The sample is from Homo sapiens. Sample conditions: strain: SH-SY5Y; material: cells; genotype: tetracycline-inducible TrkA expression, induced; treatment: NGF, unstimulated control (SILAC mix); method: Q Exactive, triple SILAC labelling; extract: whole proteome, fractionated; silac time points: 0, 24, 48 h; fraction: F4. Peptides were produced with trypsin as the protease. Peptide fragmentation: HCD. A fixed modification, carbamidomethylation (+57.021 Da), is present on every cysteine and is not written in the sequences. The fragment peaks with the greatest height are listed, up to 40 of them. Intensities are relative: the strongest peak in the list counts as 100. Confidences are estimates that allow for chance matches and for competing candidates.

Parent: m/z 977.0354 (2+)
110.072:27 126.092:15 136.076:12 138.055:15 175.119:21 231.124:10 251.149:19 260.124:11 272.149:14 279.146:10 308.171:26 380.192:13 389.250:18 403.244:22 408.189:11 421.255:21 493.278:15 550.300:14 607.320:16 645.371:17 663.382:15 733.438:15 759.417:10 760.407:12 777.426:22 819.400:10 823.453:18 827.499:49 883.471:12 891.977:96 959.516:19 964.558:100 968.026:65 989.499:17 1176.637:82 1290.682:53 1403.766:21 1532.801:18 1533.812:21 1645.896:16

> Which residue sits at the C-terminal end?
The residue is arginine (R).

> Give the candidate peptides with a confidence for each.
[Acetyl]-KHLEINPDHPIVETLR, probability 99%

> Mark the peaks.
m/z 110.072: immonium H
m/z 175.119: y1
m/z 251.149: HL internal
m/z 308.171: b2
m/z 380.192: HLE internal
m/z 389.250: y3
m/z 403.244: b3-H2O
m/z 421.255: b3
m/z 493.278: HLEI internal
m/z 550.300: b4
m/z 645.371: b5-H2O
m/z 663.382: b5
m/z 759.417: b6-H2O
m/z 760.407: b6-NH3
m/z 777.426: b6
m/z 823.453: y14²⁺
m/z 827.499: y7
m/z 883.471: y15-NH3²⁺
m/z 891.977: y15²⁺
m/z 964.558: y8
m/z 968.026: precursor-H2O²⁺
m/z 989.499: b8
m/z 1176.637: y10
m/z 1290.682: y11
m/z 1403.766: y12
m/z 1532.801: y13
m/z 1533.812: y13+i
m/z 1645.896: y14